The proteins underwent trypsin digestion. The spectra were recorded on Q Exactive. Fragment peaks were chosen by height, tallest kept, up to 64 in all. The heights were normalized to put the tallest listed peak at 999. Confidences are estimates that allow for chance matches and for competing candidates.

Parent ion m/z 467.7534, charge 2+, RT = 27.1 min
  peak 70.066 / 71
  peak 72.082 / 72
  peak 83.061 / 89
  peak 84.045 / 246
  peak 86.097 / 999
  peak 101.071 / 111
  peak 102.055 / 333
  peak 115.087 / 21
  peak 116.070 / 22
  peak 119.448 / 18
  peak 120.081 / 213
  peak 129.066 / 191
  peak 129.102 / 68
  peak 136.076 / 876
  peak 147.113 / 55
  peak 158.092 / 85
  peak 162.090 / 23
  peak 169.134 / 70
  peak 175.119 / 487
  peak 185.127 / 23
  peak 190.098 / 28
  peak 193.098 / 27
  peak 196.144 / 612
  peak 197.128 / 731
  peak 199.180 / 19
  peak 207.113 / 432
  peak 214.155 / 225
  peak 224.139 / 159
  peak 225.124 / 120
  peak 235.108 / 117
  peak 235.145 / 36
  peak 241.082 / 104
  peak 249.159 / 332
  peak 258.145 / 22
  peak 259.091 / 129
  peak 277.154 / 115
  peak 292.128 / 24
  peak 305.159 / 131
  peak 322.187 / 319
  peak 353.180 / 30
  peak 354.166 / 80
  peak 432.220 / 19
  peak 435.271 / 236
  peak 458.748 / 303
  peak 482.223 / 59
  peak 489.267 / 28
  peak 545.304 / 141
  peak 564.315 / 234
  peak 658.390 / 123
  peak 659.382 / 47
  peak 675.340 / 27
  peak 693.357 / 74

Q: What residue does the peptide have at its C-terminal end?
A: Arginine, symbol R.

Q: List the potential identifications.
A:
  QIEEIFR (0.99)

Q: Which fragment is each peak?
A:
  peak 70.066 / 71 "none"
  peak 72.082 / 72 "none"
  peak 83.061 / 89 "none"
  peak 84.045 / 246 "immonium E-H2O"
  peak 86.097 / 999 "immonium L/I"
  peak 101.071 / 111 "a1"
  peak 102.055 / 333 "immonium E"
  peak 115.087 / 21 "none"
  peak 116.070 / 22 "none"
  peak 119.448 / 18 "none"
  peak 120.081 / 213 "immonium F"
  peak 129.066 / 191 "none"
  peak 129.102 / 68 "none"
  peak 136.076 / 876 "none"
  peak 147.113 / 55 "none"
  peak 158.092 / 85 "y1-NH3"
  peak 162.090 / 23 "none"
  peak 169.134 / 70 "none"
  peak 175.119 / 487 "y1"
  peak 185.127 / 23 "none"
  peak 190.098 / 28 "none"
  peak 193.098 / 27 "none"
  peak 196.144 / 612 "none"
  peak 197.128 / 731 "none"
  peak 199.180 / 19 "none"
  peak 207.113 / 432 "none"
  peak 214.155 / 225 "a2"
  peak 224.139 / 159 "b2-H2O"
  peak 225.124 / 120 "b2-NH3"
  peak 235.108 / 117 "none"
  peak 235.145 / 36 "none"
  peak 241.082 / 104 "int. EE-H2O"
  peak 249.159 / 332 "none"
  peak 258.145 / 22 "none"
  peak 259.091 / 129 "int. EE"
  peak 277.154 / 115 "none"
  peak 292.128 / 24 "none"
  peak 305.159 / 131 "y2-NH3"
  peak 322.187 / 319 "y2"
  peak 353.180 / 30 "b3-H2O"
  peak 354.166 / 80 "b3-NH3"
  peak 432.220 / 19 "none"
  peak 435.271 / 236 "y3"
  peak 458.748 / 303 "precursor-H2O²⁺"
  peak 482.223 / 59 "b4-H2O"
  peak 489.267 / 28 "none"
  peak 545.304 / 141 "none"
  peak 564.315 / 234 "y4"
  peak 658.390 / 123 "none"
  peak 659.382 / 47 "none"
  peak 675.340 / 27 "y5-H2O"
  peak 693.357 / 74 "y5"